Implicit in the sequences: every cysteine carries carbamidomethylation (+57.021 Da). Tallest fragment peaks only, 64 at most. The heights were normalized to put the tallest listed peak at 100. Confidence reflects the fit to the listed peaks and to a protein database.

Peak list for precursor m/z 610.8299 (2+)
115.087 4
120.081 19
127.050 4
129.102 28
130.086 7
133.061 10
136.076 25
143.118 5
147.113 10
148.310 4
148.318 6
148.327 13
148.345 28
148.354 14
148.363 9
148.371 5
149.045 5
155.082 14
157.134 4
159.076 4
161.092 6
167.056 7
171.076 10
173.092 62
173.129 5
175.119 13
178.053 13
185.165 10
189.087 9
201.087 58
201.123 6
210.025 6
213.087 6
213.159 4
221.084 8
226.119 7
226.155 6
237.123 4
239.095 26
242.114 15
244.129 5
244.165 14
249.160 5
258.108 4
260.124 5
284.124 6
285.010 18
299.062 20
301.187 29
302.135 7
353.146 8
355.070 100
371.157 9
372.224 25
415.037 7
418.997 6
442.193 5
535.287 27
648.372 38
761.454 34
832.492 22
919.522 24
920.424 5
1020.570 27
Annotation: 147.113 y1 +K | 244.165 y2 +P | 301.187 y3 +G | 372.224 y4 +A | 535.287 y5 +Y | 648.372 y6 +L | 761.454 y7 +I | 832.492 y8 +A | 919.522 y9 +S | 1020.570 y10 +T | 201.087 b2 +AE | 302.135 b3 +T | 129.102 y1-H2O | 130.086 y1-NH3 | 226.155 y2-H2O | 284.124 b3-H2O | 371.157 b4-H2O | 442.193 b5-H2O | 173.092 a2 | 155.082 int(GP) | 159.076 int(SA) | 161.092 int(TS-CO) | 171.076 int(TS-H2O) | 189.087 int(TS) | 226.119 int(AGP) | 242.114 int(TSA-H2O) | 260.124 int(TSA) | 136.076 immonium Y
Candidates, best first:
1. AETSAILYAGPK: 99%
PTMs: none
Precursor error: +0.3 ppm
Explained intensity: 56%
Order not shown by the fragments: A1-E2

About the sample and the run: The digest was prepared with trypsin. Run on Orbitrap Fusion Lumos, fragmented with HCD.